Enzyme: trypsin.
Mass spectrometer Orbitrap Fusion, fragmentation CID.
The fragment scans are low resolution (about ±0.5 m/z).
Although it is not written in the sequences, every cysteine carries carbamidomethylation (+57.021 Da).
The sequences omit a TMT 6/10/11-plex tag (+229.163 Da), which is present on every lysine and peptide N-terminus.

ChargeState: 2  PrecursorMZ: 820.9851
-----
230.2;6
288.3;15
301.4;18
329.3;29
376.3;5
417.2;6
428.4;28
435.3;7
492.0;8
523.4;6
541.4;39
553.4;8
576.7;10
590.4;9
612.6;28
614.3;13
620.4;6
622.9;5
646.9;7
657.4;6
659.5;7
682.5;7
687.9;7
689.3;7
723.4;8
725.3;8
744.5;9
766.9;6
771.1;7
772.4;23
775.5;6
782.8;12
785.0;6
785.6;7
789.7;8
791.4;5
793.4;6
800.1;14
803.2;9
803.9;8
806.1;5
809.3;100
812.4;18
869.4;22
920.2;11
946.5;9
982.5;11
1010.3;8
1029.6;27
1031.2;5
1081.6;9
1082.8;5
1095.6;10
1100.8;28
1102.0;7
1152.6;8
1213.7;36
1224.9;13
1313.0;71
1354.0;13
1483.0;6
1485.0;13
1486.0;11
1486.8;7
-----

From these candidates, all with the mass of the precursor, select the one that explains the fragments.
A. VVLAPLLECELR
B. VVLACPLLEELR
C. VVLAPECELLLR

(B)

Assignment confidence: 99%
Peak assignments:
* 288.3 = y2
* 417.2 = y3
* 659.5 = y5
* 435.3 = y7++
* 1029.6 = y8
* 1100.8 = y9
* 1213.7 = y10
* 1313.0 = y11
* 329.3 = b1
* 428.4 = b2
* 541.4 = b3
* 612.6 = b4
* 982.5 = b7
* 1095.6 = b8
* 1224.9 = b9
* 1354.0 = b10
* 523.4 = b3-H2O
* 301.4 = a1
* 744.5 = a5
* 772.4 = b5 or y6
* 869.4 = y7 or b6
* 812.4 = p-H2O++